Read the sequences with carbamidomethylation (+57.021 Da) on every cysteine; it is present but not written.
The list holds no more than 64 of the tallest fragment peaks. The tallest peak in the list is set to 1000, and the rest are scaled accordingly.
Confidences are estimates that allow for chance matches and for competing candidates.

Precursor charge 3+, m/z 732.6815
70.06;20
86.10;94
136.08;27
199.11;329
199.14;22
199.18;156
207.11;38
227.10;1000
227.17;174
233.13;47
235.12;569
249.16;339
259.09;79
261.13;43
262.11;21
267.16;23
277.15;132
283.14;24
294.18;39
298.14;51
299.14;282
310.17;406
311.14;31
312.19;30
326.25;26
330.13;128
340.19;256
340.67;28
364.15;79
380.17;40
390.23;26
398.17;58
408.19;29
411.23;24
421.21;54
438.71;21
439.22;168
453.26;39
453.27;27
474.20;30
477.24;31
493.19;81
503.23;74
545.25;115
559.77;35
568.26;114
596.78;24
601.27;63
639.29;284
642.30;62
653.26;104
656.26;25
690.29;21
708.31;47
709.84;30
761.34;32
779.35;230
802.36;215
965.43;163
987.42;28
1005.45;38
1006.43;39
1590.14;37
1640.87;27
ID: HPYFYAPELLYYAEEYK
ID confidence: high
PTMs: none; Calculated mass: 2195.0252 Da; Bonds covered: 14 of 16; Protein: Albumin (ALB, P49064); Position in protein: 170-186
Identified fragments: 70.06 -> P immonium; 86.10 -> L/I immonium; 136.08 -> Y immonium; 199.11 -> PE-CO internal; 199.18 -> LL-CO internal; 227.10 -> PE internal; 227.17 -> LL internal; 235.12 -> b2; 249.16 -> LY-CO internal; 259.09 -> EE internal; 277.15 -> LY internal; 298.14 -> APE internal; 310.17 -> y2; 311.14 -> YF internal; 330.13 -> AEE internal; 340.19 -> PEL internal; 364.15 -> YAE internal; 380.17 -> b3-H2O; 398.17 -> b3; 408.19 -> PYF internal; 421.21 -> y3-H2O; 438.71 -> b7(2+); 439.22 -> y3; 453.27 -> PELL internal; 474.20 -> y7-H2O(2+); 493.19 -> YAEE internal; 503.23 -> b8(2+); 545.25 -> b4; 559.77 -> b9(2+); 568.26 -> y4; 639.29 -> y5; 690.29 -> b5-H2O; 708.31 -> b5; 761.34 -> b6-H2O; 779.35 -> b6; 802.36 -> y6; 965.43 -> y7; 987.42 -> b8-H2O; 1005.45 -> b8

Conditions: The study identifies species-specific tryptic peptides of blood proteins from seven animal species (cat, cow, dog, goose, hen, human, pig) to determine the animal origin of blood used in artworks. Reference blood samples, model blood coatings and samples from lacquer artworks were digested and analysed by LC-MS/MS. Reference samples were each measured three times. Enzyme: trypsin. What were the spectra measured on? timsTOF HT.